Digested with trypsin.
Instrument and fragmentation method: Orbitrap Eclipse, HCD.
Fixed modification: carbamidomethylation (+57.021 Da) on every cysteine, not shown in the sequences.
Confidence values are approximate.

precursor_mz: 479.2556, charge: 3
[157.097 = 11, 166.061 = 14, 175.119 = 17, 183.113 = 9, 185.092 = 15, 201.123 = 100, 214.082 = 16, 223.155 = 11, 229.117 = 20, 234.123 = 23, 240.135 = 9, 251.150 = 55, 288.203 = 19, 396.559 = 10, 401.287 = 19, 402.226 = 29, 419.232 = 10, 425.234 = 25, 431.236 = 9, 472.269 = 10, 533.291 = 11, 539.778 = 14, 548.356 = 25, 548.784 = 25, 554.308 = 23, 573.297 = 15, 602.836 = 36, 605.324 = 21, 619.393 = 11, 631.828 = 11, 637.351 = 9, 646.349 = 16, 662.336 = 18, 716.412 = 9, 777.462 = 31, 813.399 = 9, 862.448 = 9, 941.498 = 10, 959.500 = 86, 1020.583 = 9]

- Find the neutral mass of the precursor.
  1434.745 Da, where the mass equals 3 times (m/z − 1.00728).

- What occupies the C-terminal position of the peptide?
  Arginine, R.

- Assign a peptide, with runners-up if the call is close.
  GSSPSDKGTAFIIR
Confidence: very strong

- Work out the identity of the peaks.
  175.119 → y1
214.082 → b3-18
288.203 → y2
401.287 → y3
402.226 → y11^3+
431.236 → y12^3+
548.356 → y4
554.308 → y10^2+
602.836 → y11^2+
619.393 → y5
637.351 → y12-18^2+
646.349 → y12^2+
777.462 → y7
1020.583 → y9
Likely co-fragmented peptide: DLLHPSLEEEKK (3+), giving b2 229.117, y4 533.291, y5 662.336, y7 862.448, y8 959.500